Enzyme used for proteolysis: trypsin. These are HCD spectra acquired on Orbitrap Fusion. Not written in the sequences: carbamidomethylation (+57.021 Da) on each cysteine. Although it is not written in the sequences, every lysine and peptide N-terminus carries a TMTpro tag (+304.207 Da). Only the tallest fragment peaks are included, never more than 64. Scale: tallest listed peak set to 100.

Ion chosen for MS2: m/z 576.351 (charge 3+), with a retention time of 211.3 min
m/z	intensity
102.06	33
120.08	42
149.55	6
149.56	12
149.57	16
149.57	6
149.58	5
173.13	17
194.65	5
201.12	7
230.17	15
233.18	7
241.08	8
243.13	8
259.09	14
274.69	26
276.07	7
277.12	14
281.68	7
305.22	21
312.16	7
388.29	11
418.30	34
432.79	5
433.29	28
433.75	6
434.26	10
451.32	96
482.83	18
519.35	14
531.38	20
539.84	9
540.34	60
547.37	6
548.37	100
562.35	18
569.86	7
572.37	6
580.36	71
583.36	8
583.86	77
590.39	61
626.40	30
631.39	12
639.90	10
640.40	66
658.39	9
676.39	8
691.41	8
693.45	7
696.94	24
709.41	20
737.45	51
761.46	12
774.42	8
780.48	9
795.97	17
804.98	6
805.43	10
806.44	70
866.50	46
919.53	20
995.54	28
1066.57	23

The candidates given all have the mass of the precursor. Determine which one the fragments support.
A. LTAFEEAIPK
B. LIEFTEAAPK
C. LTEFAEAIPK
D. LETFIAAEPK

Which one? A, LTAFEEAIPK. Matched b and y ion counts: 10 for A, 5 for B, 8 for C and 4 for D.

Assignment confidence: probable
Peak identities:
ion	m/z
y1	451.32
y2	548.37
y2(2+)	274.69
b1	418.30
b2	519.35
b3	590.39
b4	737.45
b5	866.50
b6	995.54
b7	1066.57
b3-H2O	572.37
immonium E	102.06
immonium F	120.08
intact tag	305.22